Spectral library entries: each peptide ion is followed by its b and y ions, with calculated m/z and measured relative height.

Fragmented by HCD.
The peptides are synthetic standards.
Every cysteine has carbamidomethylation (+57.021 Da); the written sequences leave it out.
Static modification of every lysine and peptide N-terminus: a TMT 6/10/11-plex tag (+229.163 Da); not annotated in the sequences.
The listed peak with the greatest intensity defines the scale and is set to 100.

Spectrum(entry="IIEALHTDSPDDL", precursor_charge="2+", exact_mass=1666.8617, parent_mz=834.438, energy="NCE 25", mz=[343.254, 362.156, 453.784, 456.338, 459.209, 504.308, 546.241, 561.821, 585.381, 605.337, 653.864, 656.418, 661.268, 711.377, 762.315, 768.891, 769.502, 899.374, 906.561, 1007.609, 1012.458, 1083.495, 1122.636, 1209.668, 1212.538, 1325.622], I=[7, 1, 9, 5, 49, 12, 20, 33, 7, 55, 6, 9, 3, 41, 10, 100, 19, 10, 17, 6, 1, 2, 11, 13, 1, 3], annotation=["b1", "y3", "b6^2", "b2", "y4", "b7^2", "y5", "b8^2", "b3", "b9^2", "b10^2", "b4", "y6", "b11^2", "y7", "b12^2", "b5", "y8", "b6", "b7", "y9", "y10", "b8", "b9", "y11", "y12"])

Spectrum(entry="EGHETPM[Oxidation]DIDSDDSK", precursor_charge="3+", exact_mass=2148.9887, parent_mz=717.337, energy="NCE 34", mz=[277.150, 341.672, 359.213, 376.276, 392.195, 416.234, 440.722, 463.308, 504.756, 514.239, 553.293, 571.753, 578.335, 628.295, 635.787, 682.336, 684.314, 685.808, 693.362, 729.324, 734.837, 780.394, 783.383, 786.838, 844.351, 895.421, 1008.505, 1027.472, 1123.532, 1142.499, 1270.567, 1367.620], I=[9, 18, 6, 14, 27, 5, 8, 49, 1, 19, 28, 100, 34, 16, 2, 52, 63, 21, 29, 2, 4, 56, 86, 3, 2, 76, 14, 1, 16, 2, 2, 2], annotation=["b3^2", "b4^2", "b1", "y1", "b5^2", "b2", "b6^2", "y2", "y7^2", "b7^2", "b3", "b8^2", "y3", "b9^2", "y9^2", "b4", "y10^2", "b10^2", "y4", "b11^2", "y11^2", "y5", "b5", "b12^2", "b13^2", "y6", "y7", "b7", "y8", "b8", "y9", "y10"])

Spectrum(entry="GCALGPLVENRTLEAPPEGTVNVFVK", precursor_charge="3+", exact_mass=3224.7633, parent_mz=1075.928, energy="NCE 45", mz=[287.192, 376.276, 447.222, 475.344, 518.259, 622.413, 631.344, 688.365, 698.882, 708.408, 721.481, 749.406, 785.418, 805.948, 835.524, 870.469, 898.502, 905.988, 934.592, 954.514, 997.570, 1067.562, 1096.073, 1126.613, 1240.656, 1253.152, 1739.931], I=[32, 97, 89, 39, 100, 37, 68, 93, 8, 2, 10, 8, 9, 7, 14, 57, 45, 19, 6, 4, 27, 5, 6, 17, 7, 2, 4], annotation=["b1", "y1", "b2", "y2", "b3", "y3", "b4", "b5", "b11^2", "y11^2", "y4", "b12^2", "b6", "b13^2", "y5", "b14^2", "b7", "b15^2", "y6", "b16^2", "b8", "b18^2", "b19^2", "b9", "b10", "b22^2", "b14"])

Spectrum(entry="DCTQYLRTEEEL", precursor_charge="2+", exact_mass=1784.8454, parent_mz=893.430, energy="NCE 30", mz=[132.102, 261.145, 345.197, 390.187, 505.228, 583.795, 606.275, 634.319, 698.840, 734.334, 763.361, 776.378, 827.883, 889.463, 897.397, 1010.481, 1052.526, 1180.584, 1281.632, 1441.663], I=[9, 4, 83, 3, 18, 45, 18, 10, 60, 39, 85, 14, 100, 13, 51, 29, 9, 10, 10, 35], annotation=["y1", "y2", "b1", "y3", "b2", "b7^2", "b3", "b8^2", "b9^2", "b4", "b10^2", "y6", "b11^2", "y7", "b5", "b6", "y8", "y9", "y10", "y11"])

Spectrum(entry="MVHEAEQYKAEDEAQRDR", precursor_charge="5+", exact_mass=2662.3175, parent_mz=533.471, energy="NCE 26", mz=[175.119, 223.627, 287.656, 290.146, 299.173, 323.175, 361.211, 363.694, 387.696, 399.212, 445.210, 460.279, 463.734, 482.921, 509.731, 525.618, 527.763, 537.276], I=[33, 1, 1, 4, 78, 26, 31, 66, 63, 29, 15, 100, 19, 14, 4, 10, 13, 28], annotation=["y1", "y3^2", "y4^2", "y2", "b3^2", "y5^2", "b1", "b4^2", "y6^2", "b5^2", "y7^2", "b2", "b6^2", "y10^3", "y8^2", "b9^3", "b7^2", "y11^3"])

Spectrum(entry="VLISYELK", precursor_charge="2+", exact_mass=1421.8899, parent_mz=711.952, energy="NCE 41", mz=[329.239, 376.276, 442.323, 489.360, 555.407, 618.402, 642.439, 781.466, 805.502, 868.498, 934.545, 981.582, 1047.629, 1094.666], I=[100, 46, 89, 35, 34, 18, 28, 13, 8, 31, 19, 13, 3, 12], annotation=["b1", "y1", "b2", "y2", "b3", "y3", "b4", "y4", "b5", "y5", "b6", "y6", "b7", "y7"])

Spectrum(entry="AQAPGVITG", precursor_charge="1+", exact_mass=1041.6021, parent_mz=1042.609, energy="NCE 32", mz=[290.171, 301.207, 429.266, 500.303, 543.314, 597.356, 614.351, 654.377, 742.409, 753.446, 866.530, 967.577], I=[2, 19, 76, 100, 21, 4, 5, 20, 1, 45, 26, 9], annotation=["y3", "b1", "b2", "b3", "y6", "b4", "y7", "b5", "y8", "b6", "b7", "b8"])

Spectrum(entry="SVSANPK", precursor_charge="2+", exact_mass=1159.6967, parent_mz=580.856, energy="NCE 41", mz=[317.202, 376.276, 416.271, 473.328, 503.303, 574.340, 587.371, 658.409, 688.383, 745.441, 844.509], I=[56, 15, 13, 100, 34, 32, 8, 7, 60, 9, 9], annotation=["b1", "y1", "b2", "y2", "b3", "b4", "y3", "y4", "b5", "y5", "y6"])

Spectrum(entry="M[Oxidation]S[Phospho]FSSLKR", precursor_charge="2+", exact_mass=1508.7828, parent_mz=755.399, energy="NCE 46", mz=[175.119, 366.750, 377.206, 410.266, 483.800, 532.377, 645.461, 732.493, 819.525, 966.593], I=[100, 17, 4, 4, 13, 10, 15, 18, 11, 23], annotation=["y1", "y4^2", "b1", "y5^2", "y6^2", "y2", "y3", "y4", "y5", "y6"])

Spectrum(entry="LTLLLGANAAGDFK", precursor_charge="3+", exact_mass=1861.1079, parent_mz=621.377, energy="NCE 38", mz=[262.176, 343.254, 376.276, 444.302, 523.344, 557.386, 638.371, 670.470, 695.393, 766.430, 783.554, 837.467, 840.576, 911.613, 951.510, 1025.656], I=[1, 6, 40, 12, 66, 45, 17, 100, 76, 44, 40, 8, 41, 20, 4, 5], annotation=["y2^2", "b1", "y1", "b2", "y2", "b3", "y3", "b4", "y4", "y5", "b5", "y6", "b6", "b7", "y7", "b8"])

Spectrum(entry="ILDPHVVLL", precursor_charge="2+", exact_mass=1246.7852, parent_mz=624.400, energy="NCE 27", mz=[245.186, 344.254, 403.242, 452.776, 453.276, 502.311, 558.853, 571.365, 668.418, 677.434, 805.477, 904.545, 905.545], I=[3, 1, 50, 64, 35, 69, 30, 100, 4, 24, 3, 2, 1], annotation=["y2", "y3", "b5^2", "b6^2", "y8^2", "b7^2", "b8^2", "b3", "b4", "y6", "b5", "b6", "y8"])